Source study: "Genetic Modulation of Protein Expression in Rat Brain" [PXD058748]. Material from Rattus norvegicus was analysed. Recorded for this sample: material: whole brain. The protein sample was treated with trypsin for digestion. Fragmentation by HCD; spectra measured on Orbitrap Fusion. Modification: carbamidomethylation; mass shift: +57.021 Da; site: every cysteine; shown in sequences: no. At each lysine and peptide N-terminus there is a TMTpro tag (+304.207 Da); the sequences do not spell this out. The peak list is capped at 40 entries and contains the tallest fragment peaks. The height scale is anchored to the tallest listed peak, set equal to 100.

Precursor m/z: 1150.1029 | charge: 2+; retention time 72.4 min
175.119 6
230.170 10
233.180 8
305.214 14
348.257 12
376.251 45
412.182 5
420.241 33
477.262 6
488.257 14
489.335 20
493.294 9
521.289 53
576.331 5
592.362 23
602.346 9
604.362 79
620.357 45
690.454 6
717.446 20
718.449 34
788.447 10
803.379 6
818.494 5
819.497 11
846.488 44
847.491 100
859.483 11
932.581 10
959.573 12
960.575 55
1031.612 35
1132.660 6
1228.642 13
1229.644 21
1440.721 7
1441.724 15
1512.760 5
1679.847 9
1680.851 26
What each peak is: 175.12 -> y_1+, 305.21 -> tag ion, 412.18 -> int(PDAQ), 420.24 -> b_1+, 488.26 -> y_5+, 493.29 -> a_2+, 521.29 -> b_2+, 592.36 -> a_3+, 602.35 -> b_3-H2O+, 620.36 -> b_3+, 788.45 -> b_5+, 803.38 -> y_7+, 859.48 -> b_6+, 1228.64 -> y_11+, 1440.72 -> y_13+, 1679.85 -> y_16+
Peptide matches:
1) DTVPAAPDAQILWEAGGQR (0.99)
Modified residues: only the fixed ones
Chemical formula: C95[13C]7H160N26[15N]2O32
Calculated monoisotopic mass: 2298.1929 Da
Explained intensity: 31%
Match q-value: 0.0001
Protein: Transmembrane protein 229A (Tmem229a, A0ABK0LBW2)
Precursor neutral mass: 2298.191 Da